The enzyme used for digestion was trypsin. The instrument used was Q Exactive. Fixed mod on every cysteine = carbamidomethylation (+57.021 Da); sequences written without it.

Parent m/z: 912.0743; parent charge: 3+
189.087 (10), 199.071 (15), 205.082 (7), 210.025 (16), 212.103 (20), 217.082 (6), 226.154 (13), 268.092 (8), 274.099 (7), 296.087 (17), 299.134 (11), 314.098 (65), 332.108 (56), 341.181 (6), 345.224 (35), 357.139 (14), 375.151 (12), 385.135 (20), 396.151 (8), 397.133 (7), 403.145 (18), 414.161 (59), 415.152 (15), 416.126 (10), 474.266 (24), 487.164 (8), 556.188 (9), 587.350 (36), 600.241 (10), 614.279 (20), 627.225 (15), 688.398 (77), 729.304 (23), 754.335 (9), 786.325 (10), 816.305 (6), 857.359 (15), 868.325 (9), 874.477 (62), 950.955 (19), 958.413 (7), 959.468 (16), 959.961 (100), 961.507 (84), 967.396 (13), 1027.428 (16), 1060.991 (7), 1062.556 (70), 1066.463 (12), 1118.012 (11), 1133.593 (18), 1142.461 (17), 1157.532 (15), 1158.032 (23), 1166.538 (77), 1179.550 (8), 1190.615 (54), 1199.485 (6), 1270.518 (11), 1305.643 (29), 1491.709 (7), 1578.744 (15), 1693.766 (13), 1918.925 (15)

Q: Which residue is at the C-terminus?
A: Arginine, R.

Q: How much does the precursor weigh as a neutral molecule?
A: It is 2733.201 Da, since (m/z − 1.00728) × 3 gives that value.

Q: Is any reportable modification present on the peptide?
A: Yes, this peptide carries deamidation on N15.

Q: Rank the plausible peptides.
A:
* ESDAPNSDPKDSGEN(deam)GATSWTLEGLR (99%)

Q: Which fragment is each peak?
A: 189.087: a2, 199.071: b2-H2O, 212.103: int. PN, 217.082: b2, 226.154: int. PK, 299.134: int. PNS, 314.098: b3-H2O, 332.108: b3, 341.181: int. DPK, 345.224: y3, 375.151: a4, 385.135: b4-H2O, 403.145: b4, 414.161: int. PNSD, 474.266: y4, 587.350: y5, 614.279: int. PKDSGE, 688.398: y6, 816.305: b8, 874.477: y7, 950.955: y18-H2O++, 959.961: y18++, 961.507: y8, 1060.991: y20++, 1062.556: y9, 1118.012: y21++, 1133.593: y10, 1157.532: y22-H2O++, 1158.032: y22-NH3++, 1166.538: y22++, 1190.615: y11, 1305.643: y12, 1491.709: y14, 1578.744: y15, 1693.766: y16, 1918.925: y18

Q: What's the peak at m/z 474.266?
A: m/z 474.266 corresponds to y4, i.e. the last 4 residues (EGLR), charge 1+.

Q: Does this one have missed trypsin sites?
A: Yes: after K10 (1 in all).